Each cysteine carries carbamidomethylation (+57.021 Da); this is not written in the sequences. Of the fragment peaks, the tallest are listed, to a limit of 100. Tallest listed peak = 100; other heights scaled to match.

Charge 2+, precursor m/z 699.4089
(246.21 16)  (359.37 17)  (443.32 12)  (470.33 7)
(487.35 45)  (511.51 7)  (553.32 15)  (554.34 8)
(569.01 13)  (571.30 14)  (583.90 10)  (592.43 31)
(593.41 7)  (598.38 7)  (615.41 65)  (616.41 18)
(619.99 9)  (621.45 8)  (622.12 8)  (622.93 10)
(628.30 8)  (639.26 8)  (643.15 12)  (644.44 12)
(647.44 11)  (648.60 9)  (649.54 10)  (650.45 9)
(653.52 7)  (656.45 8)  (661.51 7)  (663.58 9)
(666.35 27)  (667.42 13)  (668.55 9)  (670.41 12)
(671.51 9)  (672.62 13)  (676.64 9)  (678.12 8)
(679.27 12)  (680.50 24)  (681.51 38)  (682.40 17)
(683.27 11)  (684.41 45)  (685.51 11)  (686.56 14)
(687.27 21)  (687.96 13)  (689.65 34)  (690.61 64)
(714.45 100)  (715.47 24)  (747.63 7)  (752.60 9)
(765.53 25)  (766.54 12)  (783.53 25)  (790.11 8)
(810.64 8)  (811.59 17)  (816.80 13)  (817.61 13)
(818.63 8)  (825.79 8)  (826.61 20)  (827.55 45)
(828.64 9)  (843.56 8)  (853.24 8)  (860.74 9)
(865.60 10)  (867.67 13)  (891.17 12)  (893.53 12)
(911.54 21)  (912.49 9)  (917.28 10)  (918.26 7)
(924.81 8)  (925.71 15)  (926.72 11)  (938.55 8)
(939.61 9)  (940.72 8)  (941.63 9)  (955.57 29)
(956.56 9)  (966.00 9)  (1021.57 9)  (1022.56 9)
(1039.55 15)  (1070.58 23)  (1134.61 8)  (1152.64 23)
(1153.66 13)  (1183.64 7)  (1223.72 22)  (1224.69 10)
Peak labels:
246.21: y2+ +AR
359.37: y3+ +L
487.35: y4+ +Q
615.41: y5+ +Q
714.45: y6+ +V
827.55: y7+ +I
955.57: y8+ +Q
1070.58: y9+ +D
1183.64: y10+ +L
592.43: y10++
443.32: b4+
571.30: b5+ +Q
684.41: b6+ +I
783.53: b7+ +V
911.54: b8+ +Q
1039.55: b9+ +Q
1152.64: b10+ +L
1223.72: b11+ +A
470.33: y4-NH3+
598.38: y5-NH3+
810.64: y7-NH3+
938.55: y8-NH3+
553.32: b5-H2O+
765.53: b7-H2O+
893.53: b8-H2O+
1021.57: b9-H2O+
1022.56: b9-NH3+
1134.61: b10-H2O+
690.61: prec-H2O++
616.41: y5+ isotope
685.51: b6+ isotope
715.47: y6+ isotope
766.54: b7-H2O+ isotope
828.64: y7+ isotope
912.49: b8+ isotope
956.56: y8+ isotope
1153.66: b10+ isotope
1224.69: b11+ isotope
Hits: {"LTLDQIVQQLAR": "99%"}
Mods: none
Molecular formula: C61H108N18O19
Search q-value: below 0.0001
Observed mass: 1396.803 Da
Order not shown by the fragments: L1-T2

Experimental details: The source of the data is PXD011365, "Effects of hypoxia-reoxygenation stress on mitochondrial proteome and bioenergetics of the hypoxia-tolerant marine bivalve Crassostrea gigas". organism=Magallana gigas. Experimental condition: material: gill mitochondria; extract: phosphoprotein-enriched mitochondrial proteins. Digestion of the proteins employed trypsin. Expect fragment mass errors of up to 0.5 m/z.